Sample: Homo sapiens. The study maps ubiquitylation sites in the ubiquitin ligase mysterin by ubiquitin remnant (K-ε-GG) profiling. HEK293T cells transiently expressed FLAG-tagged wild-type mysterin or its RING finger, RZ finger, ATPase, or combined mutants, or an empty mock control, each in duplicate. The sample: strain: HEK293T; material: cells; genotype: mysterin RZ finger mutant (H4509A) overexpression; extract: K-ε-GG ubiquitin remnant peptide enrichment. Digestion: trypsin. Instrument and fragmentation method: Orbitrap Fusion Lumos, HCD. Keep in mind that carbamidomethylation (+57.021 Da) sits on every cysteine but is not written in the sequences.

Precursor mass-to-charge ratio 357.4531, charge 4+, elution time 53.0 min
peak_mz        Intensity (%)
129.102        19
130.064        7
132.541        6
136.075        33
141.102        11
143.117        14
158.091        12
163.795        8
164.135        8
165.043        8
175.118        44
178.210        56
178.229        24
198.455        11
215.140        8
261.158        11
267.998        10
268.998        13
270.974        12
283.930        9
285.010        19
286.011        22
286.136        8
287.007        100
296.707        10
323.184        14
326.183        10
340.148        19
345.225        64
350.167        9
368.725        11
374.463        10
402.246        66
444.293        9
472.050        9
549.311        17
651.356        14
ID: K(gg)HLGTLNFGGIR
Posterior probability: 90%
Other candidates: none
PTMs: a diglycine remnant of ubiquitin on K1; Chemical formula: C63H103N21O17; Calculated monoisotopic mass: 1425.7841 Da; Error: -0.5 ppm; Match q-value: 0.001; Source protein: V-type proton ATPase 116 kDa subunit a 1 (ATP6V0A1, Q93050); Organism: Homo sapiens; Residues whose order the peaks leave open: K1-T5, L6-N7, G10-I11
Fragment ions:
158.091 → y(1)-NH3+
175.118 → y(1)+
326.183 → b(5)++
345.225 → y(3)+
402.246 → y(4)+
549.311 → y(5)+
651.356 → b(5)+